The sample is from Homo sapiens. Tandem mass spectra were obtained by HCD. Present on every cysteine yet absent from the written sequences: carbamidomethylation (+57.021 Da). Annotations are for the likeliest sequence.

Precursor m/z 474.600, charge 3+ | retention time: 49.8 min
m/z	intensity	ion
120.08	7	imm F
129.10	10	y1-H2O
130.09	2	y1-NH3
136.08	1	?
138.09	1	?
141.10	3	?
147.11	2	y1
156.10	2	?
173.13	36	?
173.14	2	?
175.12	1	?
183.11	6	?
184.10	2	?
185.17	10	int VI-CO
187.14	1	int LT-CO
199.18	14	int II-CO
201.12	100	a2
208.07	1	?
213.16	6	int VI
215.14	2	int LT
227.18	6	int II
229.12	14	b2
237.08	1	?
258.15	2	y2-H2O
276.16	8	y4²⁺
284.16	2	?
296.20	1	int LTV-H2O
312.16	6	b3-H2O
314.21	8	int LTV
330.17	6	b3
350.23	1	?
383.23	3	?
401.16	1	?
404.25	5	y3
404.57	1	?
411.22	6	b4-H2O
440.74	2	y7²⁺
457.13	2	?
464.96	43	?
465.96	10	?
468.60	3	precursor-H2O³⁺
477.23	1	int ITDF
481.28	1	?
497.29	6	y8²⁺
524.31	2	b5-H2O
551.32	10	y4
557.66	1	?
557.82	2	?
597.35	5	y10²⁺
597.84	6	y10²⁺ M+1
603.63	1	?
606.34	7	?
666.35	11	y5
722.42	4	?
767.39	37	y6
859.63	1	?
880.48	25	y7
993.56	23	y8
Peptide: DLTVIITDFKEK
ID confidence: 0.99
Competing matches: none
Mods: none
Formula: C65H108N14O21
Calculated mass: 1420.7813 Da
From protein: YY1-associated factor 2 (YAF2, Q8IY57)
Species: Homo sapiens
Order not fixed by the main ion series: D1-L2, K10-E11